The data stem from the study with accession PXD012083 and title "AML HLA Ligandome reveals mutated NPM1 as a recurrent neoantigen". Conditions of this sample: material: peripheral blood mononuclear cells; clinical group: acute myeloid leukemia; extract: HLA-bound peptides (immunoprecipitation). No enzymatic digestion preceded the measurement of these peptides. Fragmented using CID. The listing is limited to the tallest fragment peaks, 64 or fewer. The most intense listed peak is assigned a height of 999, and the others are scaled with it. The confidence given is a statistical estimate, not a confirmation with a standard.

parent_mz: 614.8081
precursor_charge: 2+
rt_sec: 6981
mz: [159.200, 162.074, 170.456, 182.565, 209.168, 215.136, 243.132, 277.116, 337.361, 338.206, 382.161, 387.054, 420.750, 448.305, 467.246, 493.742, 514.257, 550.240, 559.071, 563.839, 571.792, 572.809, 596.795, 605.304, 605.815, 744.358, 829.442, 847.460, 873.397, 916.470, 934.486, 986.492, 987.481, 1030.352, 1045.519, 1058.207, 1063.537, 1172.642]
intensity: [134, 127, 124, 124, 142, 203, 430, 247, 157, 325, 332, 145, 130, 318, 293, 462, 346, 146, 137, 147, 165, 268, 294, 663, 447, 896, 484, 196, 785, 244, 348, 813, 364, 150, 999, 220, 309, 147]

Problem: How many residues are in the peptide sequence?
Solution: The peptide has 10 residues.

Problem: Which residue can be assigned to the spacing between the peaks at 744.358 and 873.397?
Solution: Difference 129.039, in line with glutamate (E) (residue mass 129.043).

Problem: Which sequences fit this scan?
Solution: {"EILEKSFSEF": 0.99}

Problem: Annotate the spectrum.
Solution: [(215.136, "a2"), (243.132, "b2"), (277.116, "y2-H2O"), (338.206, "b3-H2O"), (382.161, "y3"), (467.246, "b4-H2O"), (493.742, "y8++"), (605.815, "p-H2O++"), (744.358, "y6"), (829.442, "b7-H2O"), (847.460, "b7"), (873.397, "y7"), (916.470, "b8-H2O"), (934.486, "b8"), (986.492, "y8"), (1045.519, "b9-H2O"), (1063.537, "b9")]

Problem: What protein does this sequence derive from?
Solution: Heterogeneous nuclear ribonucleoprotein R (HNRNPR, O43390), residues 355 to 364.

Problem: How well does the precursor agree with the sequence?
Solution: The calculated m/z equals 614.8084; accordingly, the error equals -0.5 ppm.

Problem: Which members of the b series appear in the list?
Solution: b2, b7, b8 and b9.